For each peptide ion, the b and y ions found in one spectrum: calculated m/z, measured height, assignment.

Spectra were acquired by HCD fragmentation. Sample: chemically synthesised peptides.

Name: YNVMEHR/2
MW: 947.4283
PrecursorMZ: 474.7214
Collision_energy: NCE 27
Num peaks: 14
175.119 136 y1
278.114 956 b2
286.634 23 y4^2+
312.178 301 y2
336.168 147 y5^2+
377.182 188 b3
393.190 266 y6^2+
441.220 333 y3
508.222 6 b4
572.261 986 y4
637.265 7 b5
671.329 999 y5
774.324 21 b6
785.372 382 y6

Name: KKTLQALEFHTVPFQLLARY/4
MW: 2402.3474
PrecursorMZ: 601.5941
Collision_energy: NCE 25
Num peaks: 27
129.102 222 b2^2+
182.081 999 y1
261.655 52 y4^2+
318.197 83 y5^2+
338.182 44 y2
382.227 47 y6^2+
392.258 30 b7^2+
409.219 444 y3
433.247 36 b11^3+
466.270 171 b12^3+
498.621 117 b13^3+
504.287 143 y8^2+
522.303 674 y4
547.643 93 b14^3+
590.330 413 b15^3+
628.024 98 b16^3+
635.388 761 y5
649.367 58 b11^2+
698.901 797 b12^2+
741.432 232 b19^3+
746.409 109 y12^2+
747.427 79 b13^2+
763.446 149 y6
810.930 353 y13^2+
820.962 614 b14^2+
884.991 545 b15^2+
941.533 167 b16^2+

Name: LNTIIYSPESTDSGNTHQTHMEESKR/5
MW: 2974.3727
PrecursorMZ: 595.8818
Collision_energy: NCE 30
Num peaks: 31
175.119 446 y1
228.134 249 b2
329.182 267 b3
390.189 71 y6^2+
390.246 63 y3
442.266 213 b4
458.719 45 y7^2+
509.243 50 y8^2+
518.907 78 y13^3+
519.289 56 y4
547.918 403 y14^3+
555.350 151 b5
586.260 178 y15^3+
619.943 313 y16^3+
641.802 273 y10^2+
648.331 241 y5
648.954 597 y17^3+
691.968 146 y18^3+
692.325 262 y11^2+
724.319 999 y19^3+
749.347 151 y12^2+
753.329 184 y20^3+
777.858 322 y13^2+
779.372 334 y6
821.374 522 y14^2+
878.887 442 y15^2+
916.431 80 y7
929.411 429 y16^2+
972.927 473 y17^2+
1017.478 168 y8
1037.448 97 y18^2+

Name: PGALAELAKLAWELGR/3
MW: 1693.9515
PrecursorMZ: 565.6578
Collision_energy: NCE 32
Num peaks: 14
155.081 412 b2
175.119 341 y1
226.119 374 b3
339.203 561 b4
345.224 293 y3
474.267 332 y4
522.303 409 y9^2+
578.846 326 y10^2+
643.367 680 y11^2+
660.346 724 y5
678.885 999 y12^2+
731.383 961 y6
844.468 969 y7
1043.600 360 y9

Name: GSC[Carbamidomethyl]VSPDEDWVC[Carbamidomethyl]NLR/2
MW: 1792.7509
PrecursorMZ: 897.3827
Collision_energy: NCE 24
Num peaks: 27
175.119 45 y1
288.203 34 y2
305.091 292 b3
402.246 67 y3
404.160 203 b4
491.192 356 b5
562.277 216 y4
588.245 16 b6
652.290 175 y10^2+
661.345 110 y5
695.806 235 y11^2+
703.272 11 b7
745.341 19 y12^2+
825.356 93 y13^2+
832.314 35 b8
847.424 115 y6
868.872 4 y14^2+
947.341 22 b9
962.451 99 y7
1091.494 65 y8
1133.420 26 b10
1206.521 43 y9
1232.489 49 b11
1303.574 999 y10
1390.606 579 y11
1489.674 61 y12
1506.562 3 b13

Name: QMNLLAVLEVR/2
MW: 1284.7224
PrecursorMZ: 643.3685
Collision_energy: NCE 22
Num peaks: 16
175.119 78 y1
260.106 229 b2
274.187 122 y2
374.149 95 b3
403.230 203 y3
487.233 161 b4
516.314 430 y4
600.317 151 b5
615.382 489 y5
671.354 75 b6
686.420 999 y6
770.423 62 b7
799.504 631 y7
912.588 137 y8
1012.550 42 b9
1026.631 372 y9

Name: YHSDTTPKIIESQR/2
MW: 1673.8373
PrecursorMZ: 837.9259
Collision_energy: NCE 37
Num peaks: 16
175.119 200 y1
301.130 999 b2
388.162 138 b3
390.210 156 y3
485.788 75 y8^2+
503.188 44 b4
519.252 101 y4
632.336 192 y5
687.865 123 y12^2+
745.420 146 y6
756.394 166 y13^2+
970.568 743 y8
1071.616 129 y9
1172.663 277 y10
1287.690 167 y11
1374.722 407 y12

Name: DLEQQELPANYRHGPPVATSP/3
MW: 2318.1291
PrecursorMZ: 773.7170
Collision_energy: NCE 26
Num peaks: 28
116.071 999 y1
203.103 461 y2
229.118 532 b2
304.150 44 y3
358.161 304 b3
375.187 105 y4
486.219 137 b4
614.278 116 b5
648.328 26 y12^2+
668.361 75 y7
683.847 21 y13^2+
725.383 29 y8
729.355 68 b12^2+
732.373 479 y14^2+
743.321 114 b6
788.915 290 y15^2+
853.436 466 y16^2+
856.405 75 b7
862.442 28 y9
874.921 31 b15^2+
917.466 572 y17^2+
972.982 340 b17^2+
981.495 378 y18^2+
1008.500 161 b18^2+
1046.016 283 y19^2+
1059.024 170 b19^2+
1102.540 298 b20^2+
1102.558 298 y20^2+

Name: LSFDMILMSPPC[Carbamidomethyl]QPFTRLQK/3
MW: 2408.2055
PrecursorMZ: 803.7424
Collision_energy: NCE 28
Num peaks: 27
147.113 19 y1
201.123 98 b2
275.171 16 y2
388.255 7 y3
445.266 26 y7^2+
463.219 111 b4
544.357 7 y4
594.259 130 b5
637.837 70 y10^2+
645.404 7 y5
686.364 999 y11^2+
707.343 122 b6
729.880 456 y12^2+
795.400 354 y13^2+
820.427 34 b7
851.942 591 y14^2+
889.525 138 y7
908.484 212 y15^2+
974.004 82 y16^2+
1017.584 22 y8
1031.518 94 y17^2+
1105.052 59 y18^2+
1148.568 63 y19^2+
1177.615 6 y9
1274.667 62 y10
1371.720 84 y11
1458.752 22 y12

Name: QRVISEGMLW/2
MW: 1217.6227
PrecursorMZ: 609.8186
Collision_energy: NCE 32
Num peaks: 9
205.097 999 y1
318.181 264 y2
384.235 33 b3
385.711 39 b7^2+
497.319 74 b4
713.394 59 b6
770.416 384 b7
901.456 925 b8
1014.540 495 b9

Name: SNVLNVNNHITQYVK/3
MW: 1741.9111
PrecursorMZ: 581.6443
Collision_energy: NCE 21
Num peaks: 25
147.113 16 y1
202.082 517 b2
246.181 6 y2
301.151 244 b3
409.245 6 y3
414.235 37 b4
444.751 4 y7^2+
496.749 2 b9^2+
501.772 9 y8^2+
528.278 10 b5
537.303 3 y4
553.291 11 b10^2+
558.793 102 y9^2+
608.328 135 y10^2+
627.346 7 b6
638.351 20 y5
665.349 686 y11^2+
721.891 999 y12^2+
749.376 3 b13^2+
751.435 10 y6
771.425 535 y13^2+
828.447 11 y14^2+
888.494 7 y7
1002.537 3 y8
1116.580 7 y9

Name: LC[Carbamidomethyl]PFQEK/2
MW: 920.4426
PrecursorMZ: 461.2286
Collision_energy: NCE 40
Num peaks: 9
147.113 316 y1
274.122 305 b2
276.155 183 y2
324.671 175 y5^2+
404.214 343 y3
404.687 14 y6^2+
551.282 627 y4
648.335 999 y5
808.366 57 y6

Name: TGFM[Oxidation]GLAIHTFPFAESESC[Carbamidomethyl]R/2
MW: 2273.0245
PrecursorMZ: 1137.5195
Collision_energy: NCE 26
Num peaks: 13
175.119 150 y1
638.256 273 y5
694.323 411 b7
807.407 357 b8
944.466 194 b9
1045.514 223 b10
1082.457 999 y9
1192.582 458 b11
1229.526 579 y10
1330.573 529 y11
1467.632 476 y12
1580.716 166 y13
1651.753 130 y14

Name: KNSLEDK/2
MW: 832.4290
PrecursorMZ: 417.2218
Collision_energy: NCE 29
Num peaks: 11
147.113 473 y1
243.145 72 b2
262.140 673 y2
330.177 29 b3
391.182 216 y3
443.261 22 b4
504.266 151 y4
572.304 71 b5
591.298 462 y5
687.331 248 b6
705.341 999 y6